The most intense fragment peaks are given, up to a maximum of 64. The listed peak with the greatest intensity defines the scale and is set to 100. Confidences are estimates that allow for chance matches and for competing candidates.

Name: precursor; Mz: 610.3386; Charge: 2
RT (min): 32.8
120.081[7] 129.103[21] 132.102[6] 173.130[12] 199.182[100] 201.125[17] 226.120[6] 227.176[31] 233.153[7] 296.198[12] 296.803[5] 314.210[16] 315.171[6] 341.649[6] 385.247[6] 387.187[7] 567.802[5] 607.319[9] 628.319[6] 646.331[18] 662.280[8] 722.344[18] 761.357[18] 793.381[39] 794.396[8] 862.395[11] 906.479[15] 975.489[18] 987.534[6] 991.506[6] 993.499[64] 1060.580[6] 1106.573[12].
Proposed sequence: ILSLADKMDTL (almost certain)
Molecular formula: C53H94N12O18S | Calculated mass: 1218.6530 Da | Matched intensity: 75% | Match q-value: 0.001 | Observed mass: 1218.663 Da | Cleavage: one end was not made by the enzyme
Peak annotations: 132.10 [y_1], 173.13 [LS-CO internal], 199.18 [a_2], 201.13 [LS internal], 227.18 [b_2], 233.15 [y_2], 296.20 [b_3-H2O], 314.21 [b_3], 315.17 [ADK internal], 385.25 [LSLA internal], 387.19 [SLAD internal], 607.32 [y_5], 722.34 [y_6], 793.38 [y_7], 906.48 [y_8], 975.49 [y_9-H2O], 987.53 [b_9], 993.50 [y_9], 1106.57 [y_10]

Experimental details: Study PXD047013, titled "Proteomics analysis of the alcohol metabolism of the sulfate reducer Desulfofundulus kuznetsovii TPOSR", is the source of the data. Source species: Desulfofundulus sp. TPOSR. Sample details: strain: TPOSR (DSM 110707); genome: GCF_011393055.1; material: cells; treatment: methanol (20 mM) as electron donor; time: mid-exponential phase. The proteins were cleaved with trypsin. Instrument: Orbitrap Exploris 480, HCD.